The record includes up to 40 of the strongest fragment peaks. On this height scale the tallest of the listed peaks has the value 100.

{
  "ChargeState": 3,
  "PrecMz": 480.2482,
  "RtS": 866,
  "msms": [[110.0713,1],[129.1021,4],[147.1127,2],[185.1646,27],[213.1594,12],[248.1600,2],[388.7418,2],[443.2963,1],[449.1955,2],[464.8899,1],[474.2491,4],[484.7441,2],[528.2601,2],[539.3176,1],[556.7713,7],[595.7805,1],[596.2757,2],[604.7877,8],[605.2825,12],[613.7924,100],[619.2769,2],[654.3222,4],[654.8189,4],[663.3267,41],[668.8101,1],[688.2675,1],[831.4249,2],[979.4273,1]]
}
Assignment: IVNGSHYEYKTK, secure
Elemental formula: C65H99N17O20 | Mass error: -1.7 ppm | Order taken from the database: Y7-E8, Y9-K10
Explained peaks: [(147.1127, "y1"), (248.1600, "y2"), (539.3176, "y4"), (831.4249, "y6"), (484.7441, "y7^2"), (528.2601, "y8^2"), (556.7713, "y9^2"), (613.7924, "y10^2"), (663.3267, "y11^2"), (213.1594, "b2"), (129.1021, "y1-18"), (604.7877, "y10-18^2"), (605.2825, "y10-17^2"), (654.3222, "y11-18^2"), (654.8189, "y11-17^2"), (185.1646, "a2"), (474.2491, "p-18^3"), (110.0713, "imm(H)")]

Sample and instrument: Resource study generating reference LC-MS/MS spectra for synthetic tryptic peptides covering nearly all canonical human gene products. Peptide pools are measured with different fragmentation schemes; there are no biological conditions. Experimental condition: run type: standard. Fragmentation method: HCD. The peptides are synthetic standards.